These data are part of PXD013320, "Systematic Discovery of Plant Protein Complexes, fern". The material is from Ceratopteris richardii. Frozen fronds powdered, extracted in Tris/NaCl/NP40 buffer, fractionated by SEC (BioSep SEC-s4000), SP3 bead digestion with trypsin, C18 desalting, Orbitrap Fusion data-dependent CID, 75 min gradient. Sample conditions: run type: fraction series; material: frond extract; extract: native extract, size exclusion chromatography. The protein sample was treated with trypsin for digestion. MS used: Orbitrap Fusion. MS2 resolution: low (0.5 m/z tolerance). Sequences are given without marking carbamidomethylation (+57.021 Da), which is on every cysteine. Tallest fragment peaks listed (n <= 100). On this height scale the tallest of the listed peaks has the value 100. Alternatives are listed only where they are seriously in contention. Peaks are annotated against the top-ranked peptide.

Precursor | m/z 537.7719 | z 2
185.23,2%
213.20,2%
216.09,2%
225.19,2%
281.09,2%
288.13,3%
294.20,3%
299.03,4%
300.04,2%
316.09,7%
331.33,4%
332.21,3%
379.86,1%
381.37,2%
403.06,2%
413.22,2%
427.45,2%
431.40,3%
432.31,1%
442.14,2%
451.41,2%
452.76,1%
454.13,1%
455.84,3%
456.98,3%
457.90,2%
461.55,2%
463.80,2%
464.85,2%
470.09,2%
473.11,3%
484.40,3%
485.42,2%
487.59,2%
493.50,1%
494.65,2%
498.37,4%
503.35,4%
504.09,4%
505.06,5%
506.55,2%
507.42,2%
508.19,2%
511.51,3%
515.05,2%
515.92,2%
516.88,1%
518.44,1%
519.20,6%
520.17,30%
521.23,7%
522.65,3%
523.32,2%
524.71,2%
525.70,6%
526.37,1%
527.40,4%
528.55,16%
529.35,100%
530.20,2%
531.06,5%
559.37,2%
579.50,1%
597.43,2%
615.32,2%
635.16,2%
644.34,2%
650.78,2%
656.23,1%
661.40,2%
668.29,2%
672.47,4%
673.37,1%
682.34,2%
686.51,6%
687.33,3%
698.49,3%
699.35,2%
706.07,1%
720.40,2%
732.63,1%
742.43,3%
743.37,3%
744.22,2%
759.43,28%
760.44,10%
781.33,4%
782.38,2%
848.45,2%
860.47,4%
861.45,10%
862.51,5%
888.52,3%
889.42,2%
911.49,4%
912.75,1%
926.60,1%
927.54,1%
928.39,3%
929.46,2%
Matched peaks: y2 +FK (294.20), y3 +H (431.40), y4 +Q (559.37), y5 +L (672.47), y6 +S (759.43), y7 +E (888.52), b2 +WE (316.09), b6 (781.33), b7 +F (928.39), y6-17 (742.43), b4-18 (498.37), b7-17 (911.49), a2 (288.13), prec-18^2+ (528.55), y5 iso1 (673.37), y6 iso1 (760.44), b6 iso1 (782.38), y7 iso1 (889.42), b7 iso1 (929.46)
Best hit: WESLQHFK - 99%
Modifications: none | Calculated monoisotopic mass: 1073.5294 Da | Error: -0.2 ppm | Bond coverage: 7 of 7 | Order not fixed by the main ion series: none